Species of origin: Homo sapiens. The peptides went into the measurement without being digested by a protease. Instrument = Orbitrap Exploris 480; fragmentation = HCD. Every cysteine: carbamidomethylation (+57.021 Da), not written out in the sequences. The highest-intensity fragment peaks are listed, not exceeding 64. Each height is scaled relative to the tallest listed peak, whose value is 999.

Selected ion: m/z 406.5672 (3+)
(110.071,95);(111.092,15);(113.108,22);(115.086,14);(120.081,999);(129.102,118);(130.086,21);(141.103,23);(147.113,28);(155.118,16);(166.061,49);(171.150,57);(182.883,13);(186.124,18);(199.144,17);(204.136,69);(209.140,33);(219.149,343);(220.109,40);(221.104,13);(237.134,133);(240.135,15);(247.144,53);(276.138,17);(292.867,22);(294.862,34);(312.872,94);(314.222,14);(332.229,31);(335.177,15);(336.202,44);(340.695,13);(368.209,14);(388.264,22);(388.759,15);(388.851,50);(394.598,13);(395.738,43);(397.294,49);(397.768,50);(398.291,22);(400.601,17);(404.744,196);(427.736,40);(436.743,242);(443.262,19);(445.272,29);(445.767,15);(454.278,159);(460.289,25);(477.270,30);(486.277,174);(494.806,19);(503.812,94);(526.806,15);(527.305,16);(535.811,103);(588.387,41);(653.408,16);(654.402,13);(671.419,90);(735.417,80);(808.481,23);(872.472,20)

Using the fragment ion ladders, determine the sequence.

Precursor: m/z 406.5672; charge: 3+; neutral mass: 1216.680 Da.

y ladder, read from the C-terminal end, beginning with water plus a proton (19.018):
y1 147.113: +128.095 = K
y2 204.136: +57.023 = G
y3 332.229: +128.093 = K
y4 460.289: +128.060 = Q
y5 588.387: +128.098 = K
y6 735.417: +147.030 = M(+15.99)
y7 872.472: +137.055 = H
The gap from the last y ion to the whole peptide (MH+) is 345.22, which corresponds to a gap, not read here

Partial sequence: (345.22 Da)HM(+15.99)KQKGK.

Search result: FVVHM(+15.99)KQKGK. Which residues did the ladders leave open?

FVV weighs 345.205, for the gap of 345.22.
Peptide mass: 1216.675 Da (calculated).

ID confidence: confident, 99%
Assigned peaks:
110.071 → imm. H
120.081 → imm. F
129.102 → y1-18
130.086 → y1-17
147.113 → y1
171.150 → internal VV-28
186.124 → y2-18
199.144 → internal VV
204.136 → y2
209.140 → internal VH-28
219.149 → a2
237.134 → internal VH
247.144 → b2
276.138 → internal M(+15.99)K
314.222 → y3-18
332.229 → y3
336.202 → internal VVH
368.209 → y6^2+
404.744 → y7-64^2+
436.743 → y7^2+
443.262 → y4-17
454.278 → y8-64^2+
460.289 → y4
486.277 → y8^2+
503.812 → y9-64^2+
535.811 → y9^2+
588.387 → y5
671.419 → y6-64
735.417 → y6
808.481 → y7-64
872.472 → y7